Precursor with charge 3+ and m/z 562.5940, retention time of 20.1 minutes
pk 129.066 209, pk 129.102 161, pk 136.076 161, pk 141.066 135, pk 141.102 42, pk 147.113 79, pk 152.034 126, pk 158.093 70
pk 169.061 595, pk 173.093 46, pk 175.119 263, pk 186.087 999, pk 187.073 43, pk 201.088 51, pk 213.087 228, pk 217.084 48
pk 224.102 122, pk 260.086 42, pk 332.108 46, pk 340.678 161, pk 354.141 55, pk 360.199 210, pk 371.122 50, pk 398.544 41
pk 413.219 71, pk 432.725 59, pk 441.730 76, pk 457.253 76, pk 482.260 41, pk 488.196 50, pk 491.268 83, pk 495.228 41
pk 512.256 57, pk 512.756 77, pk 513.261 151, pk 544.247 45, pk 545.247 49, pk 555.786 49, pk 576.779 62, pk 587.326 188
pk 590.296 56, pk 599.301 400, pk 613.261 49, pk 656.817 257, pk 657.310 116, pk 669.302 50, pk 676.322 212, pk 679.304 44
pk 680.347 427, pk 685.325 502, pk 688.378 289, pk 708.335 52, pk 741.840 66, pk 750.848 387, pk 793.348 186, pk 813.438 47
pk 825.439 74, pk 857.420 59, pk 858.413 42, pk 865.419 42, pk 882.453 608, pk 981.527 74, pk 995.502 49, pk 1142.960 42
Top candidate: GQMGN(deam)SEVGHTNIGAGR
Estimated confidence: very high
Modifications: deamidation on N5
Molecular formula: C66H108N24O26S
Calculated mass: 1684.7587 Da
Share of listed intensity explained: 65%
Cleavages seen: 12 of 16
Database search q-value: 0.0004
Protein's organism: Paracoccus denitrificans
Neutral mass: 1684.760 Da
Residues whose order the peaks leave open: G1-Q2, N12-I13, G14-G16
Annotated peaks:
mz,ion
129.066,int. GA
158.093,a2
169.061,b2-NH3
175.119,y1
186.087,b2
217.084,int. SE
260.086,int. GN(deam)S
332.108,int. N(deam)SE
360.199,y4
413.219,y8++
432.725,y9-H2O++
441.730,y9++
482.260,y10-H2O++
491.268,y10++
555.786,y11++
587.326,y6
590.296,y12-H2O++
599.301,y12++
656.817,y13++
676.322,y14-H2O++
685.325,y14++
688.378,y7
741.840,y15-H2O++
750.848,y15++
825.439,y8
865.419,y9-NH3
882.453,y9
981.527,y10

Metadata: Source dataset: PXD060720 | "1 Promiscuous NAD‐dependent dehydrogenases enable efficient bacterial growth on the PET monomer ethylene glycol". Sample organism: Paracoccus denitrificans SD1. Sample conditions: material: cells. Cleaved with trypsin. Acquired on Orbitrap Exploris 480 with HCD.